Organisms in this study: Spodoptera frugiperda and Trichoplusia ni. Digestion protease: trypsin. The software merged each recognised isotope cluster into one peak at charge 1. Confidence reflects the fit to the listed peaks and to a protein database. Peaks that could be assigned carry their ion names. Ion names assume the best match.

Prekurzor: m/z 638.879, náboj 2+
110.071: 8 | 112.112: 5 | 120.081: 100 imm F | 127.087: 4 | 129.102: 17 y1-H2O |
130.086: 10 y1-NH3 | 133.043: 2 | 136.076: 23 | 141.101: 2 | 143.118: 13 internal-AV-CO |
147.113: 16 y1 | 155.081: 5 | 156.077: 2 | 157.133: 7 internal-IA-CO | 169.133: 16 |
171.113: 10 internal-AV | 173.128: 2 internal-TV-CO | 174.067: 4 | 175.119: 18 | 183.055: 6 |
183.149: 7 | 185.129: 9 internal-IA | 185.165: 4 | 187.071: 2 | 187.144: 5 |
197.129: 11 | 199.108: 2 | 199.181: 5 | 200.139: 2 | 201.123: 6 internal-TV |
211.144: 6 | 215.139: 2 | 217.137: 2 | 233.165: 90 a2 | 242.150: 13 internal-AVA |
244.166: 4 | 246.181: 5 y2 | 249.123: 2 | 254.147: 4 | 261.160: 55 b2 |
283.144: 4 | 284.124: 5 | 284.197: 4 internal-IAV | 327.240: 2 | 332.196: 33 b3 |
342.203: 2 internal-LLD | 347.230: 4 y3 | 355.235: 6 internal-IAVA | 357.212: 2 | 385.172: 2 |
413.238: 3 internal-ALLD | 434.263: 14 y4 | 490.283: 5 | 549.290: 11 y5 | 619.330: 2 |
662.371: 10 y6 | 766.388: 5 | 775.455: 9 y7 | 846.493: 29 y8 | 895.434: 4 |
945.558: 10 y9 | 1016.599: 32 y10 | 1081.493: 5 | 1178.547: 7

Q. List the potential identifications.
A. FIAVALLDSTVK (0.99)

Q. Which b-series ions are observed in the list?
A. b2 and b3.